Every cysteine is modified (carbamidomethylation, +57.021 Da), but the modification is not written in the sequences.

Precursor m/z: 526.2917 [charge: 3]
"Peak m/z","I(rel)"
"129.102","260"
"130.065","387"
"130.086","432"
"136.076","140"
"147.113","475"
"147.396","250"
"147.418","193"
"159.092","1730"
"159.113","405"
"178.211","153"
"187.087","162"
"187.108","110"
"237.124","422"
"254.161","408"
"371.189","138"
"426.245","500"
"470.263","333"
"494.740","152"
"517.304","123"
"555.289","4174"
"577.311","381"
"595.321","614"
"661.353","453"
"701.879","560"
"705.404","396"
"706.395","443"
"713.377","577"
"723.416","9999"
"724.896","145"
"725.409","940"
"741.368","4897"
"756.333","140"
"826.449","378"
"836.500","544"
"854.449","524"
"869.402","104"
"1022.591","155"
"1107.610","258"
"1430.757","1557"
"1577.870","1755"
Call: RTPAEWIPRPPEK, 99%
Modified residues: none; Elemental formula: C72H113N21O19; Calculated mass: 1575.8522 Da; Explained intensity: 80%; Bonds covered: 7 of 12; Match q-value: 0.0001; Observed mass: 1575.853 Da; Stretches of unproven order: R1-A4, P8-R9, P11-E12
Matched peaks: y6 = 723.416, b6 = 741.368, b5 = 555.289, immonium W = 159.092, b12 = 1430.757, a6 = 713.377, y12-H2O(2+) = 701.879, y7 = 836.500, b7 = 854.449, b4 = 426.245, y1 = 147.113, y6-NH3 = 706.395, y1-NH3 = 130.086, PR internal = 254.161, y6-H2O = 705.404, PRPPE internal = 577.311, y4 = 470.263, y1-H2O = 129.102, b9 = 1107.610, b6(2+) = 371.189, y3(2+) = 187.108

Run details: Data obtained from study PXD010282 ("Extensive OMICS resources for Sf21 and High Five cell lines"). Species in the dataset: Spodoptera frugiperda and Trichoplusia ni. Experimental condition: strain: High Five; material: cells; extract: tryptic peptides, high pH reversed-phase prefractionated; method: MaxQuant Andromeda peak list, HCD FTMS. Enzyme: trypsin. Fragment peaks have been charge-reduced to 1+ wherever their charge could be determined.